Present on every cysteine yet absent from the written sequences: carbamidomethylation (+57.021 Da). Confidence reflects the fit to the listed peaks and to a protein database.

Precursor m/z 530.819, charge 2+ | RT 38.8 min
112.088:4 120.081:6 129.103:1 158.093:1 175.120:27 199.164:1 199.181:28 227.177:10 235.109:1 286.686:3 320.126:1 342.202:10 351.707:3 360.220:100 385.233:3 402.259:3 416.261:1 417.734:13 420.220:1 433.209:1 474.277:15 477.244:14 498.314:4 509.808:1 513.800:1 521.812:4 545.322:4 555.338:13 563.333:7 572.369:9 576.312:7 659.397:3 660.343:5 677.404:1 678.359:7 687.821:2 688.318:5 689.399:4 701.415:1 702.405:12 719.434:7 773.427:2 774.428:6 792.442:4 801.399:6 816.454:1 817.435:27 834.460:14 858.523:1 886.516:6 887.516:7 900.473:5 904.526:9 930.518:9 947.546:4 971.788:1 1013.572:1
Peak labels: y1 at 175.120, y3 at 402.259, y5 at 572.369, y5^2 at 286.686, y6 at 719.434, y6^2 at 360.220, y7 at 834.460, y7^2 at 417.734, y8 at 947.546, y8^2 at 474.277, b2 at 227.177, b3 at 342.202, b8 at 886.516, y1-NH3 at 158.093, y3-NH3 at 385.233, y4-NH3 at 498.314, y5-NH3 at 555.338, y6-NH3 at 702.405, y6-NH3^2 at 351.707, y7-H2O at 816.454, y7-NH3 at 817.435, y8-NH3 at 930.518, a2 at 199.181, a8 at 858.523, p-H2O^2 at 521.812, int(DFG) at 320.126, int(IDFG) at 433.209, imm. R-NH3 at 112.088, imm. F at 120.081
Call: LIDFGLARR
Assignment confidence: 70%
Could also be: IIDFGLARR (prob. 25%)
These differ only by I and L, which have the same mass.
Observed mass: 1059.623 Da

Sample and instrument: The sample was obtained from Homo sapiens. Digestion protease: trypsin. Acquired with HCD fragmentation.